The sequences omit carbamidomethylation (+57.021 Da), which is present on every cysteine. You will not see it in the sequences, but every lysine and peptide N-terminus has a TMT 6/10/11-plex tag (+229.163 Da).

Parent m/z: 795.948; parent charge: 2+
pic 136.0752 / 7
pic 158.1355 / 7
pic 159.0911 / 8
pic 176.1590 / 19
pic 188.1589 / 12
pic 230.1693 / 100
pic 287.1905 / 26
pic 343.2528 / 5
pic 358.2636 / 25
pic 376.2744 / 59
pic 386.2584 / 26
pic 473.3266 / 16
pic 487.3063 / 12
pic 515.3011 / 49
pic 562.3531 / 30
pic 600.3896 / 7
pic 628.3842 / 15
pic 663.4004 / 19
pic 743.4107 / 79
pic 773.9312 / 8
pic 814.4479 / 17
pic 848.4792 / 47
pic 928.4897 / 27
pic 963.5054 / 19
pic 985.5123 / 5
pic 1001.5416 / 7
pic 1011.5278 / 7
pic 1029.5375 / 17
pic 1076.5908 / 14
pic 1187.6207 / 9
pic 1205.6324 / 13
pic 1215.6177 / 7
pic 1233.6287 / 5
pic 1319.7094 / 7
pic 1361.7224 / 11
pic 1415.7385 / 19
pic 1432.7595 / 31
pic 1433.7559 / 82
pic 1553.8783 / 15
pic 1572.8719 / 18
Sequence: GVELDANTWK
Assignment confidence: 99%
PTMs: only the fixed ones; Chemical formula: C66[13C]8H117N15[15N]2O21; Calculated monoisotopic mass: 1589.8819 Da; Intensity explained: 70%; Cleavages seen: 9 of 9; Measured neutral mass: 1589.881 Da
Ion assignments: y1 = 376.2744, y2 = 562.3531, y3 = 663.4004, y5 = 848.4792, y6 = 963.5054, y7 = 1076.5908, y8 = 1205.6324, b1 = 287.1905, b2 = 386.2584, b3 = 515.3011, b4 = 628.3842, b5 = 743.4107, b6 = 814.4479, b7 = 928.4897, b8 = 1029.5375, b9 = 1215.6177, y8-H2O = 1187.6207, b8-H2O = 1011.5278, a2 = 358.2636, a3 = 487.3063, a4 = 600.3896, a8 = 1001.5416, immonium W = 159.0911, cleaved tag = 230.1693

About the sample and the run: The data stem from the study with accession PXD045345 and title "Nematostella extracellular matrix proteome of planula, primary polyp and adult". The specimen is from Nematostella vectensis. Conditions of this sample: material: decellularized mesoglea (extracellular matrix). Protein digestion was performed with trypsin. MS used: Q Exactive.